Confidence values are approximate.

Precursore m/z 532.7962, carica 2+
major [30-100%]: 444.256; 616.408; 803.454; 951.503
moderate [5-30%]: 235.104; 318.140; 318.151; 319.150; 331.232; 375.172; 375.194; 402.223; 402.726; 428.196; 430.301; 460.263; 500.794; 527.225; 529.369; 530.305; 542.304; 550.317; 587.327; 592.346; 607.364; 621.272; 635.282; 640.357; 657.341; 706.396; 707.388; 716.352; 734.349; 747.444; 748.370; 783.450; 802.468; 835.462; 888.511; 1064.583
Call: IM[+15.9949]GMSVVLAK (confidence 85%) / IMGM[+15.9949]SVVLAK (confidence 10%)
Mass error: +0.8 ppm | Bond coverage: 6 of 9 | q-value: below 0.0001 | Neutral mass: 1063.578 Da | Order taken from the database: M2-G3, L8-K10
Peak annotations (first sequence):
- 318.151: b3+
- 331.232: y3+
- 430.301: y4+
- 500.794: prec-CH4SO++
- 529.369: y5+
- 616.408: y6+
- 635.282: b6+
- 716.352: b7-H2O+
- 734.349: b7+
- 747.444: y7+
- 951.503: y9+
- 1064.583: prec+

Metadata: The sample was prepared from Caulobacter vibrioides NA1000. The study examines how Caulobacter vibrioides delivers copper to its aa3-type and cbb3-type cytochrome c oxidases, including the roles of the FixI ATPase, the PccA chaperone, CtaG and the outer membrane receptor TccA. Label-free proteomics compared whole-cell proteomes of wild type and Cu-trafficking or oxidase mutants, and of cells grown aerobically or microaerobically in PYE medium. The sample: strain: NA1000; material: whole cells. The enzyme used for digestion was trypsin. Instrument = timsTOF Pro.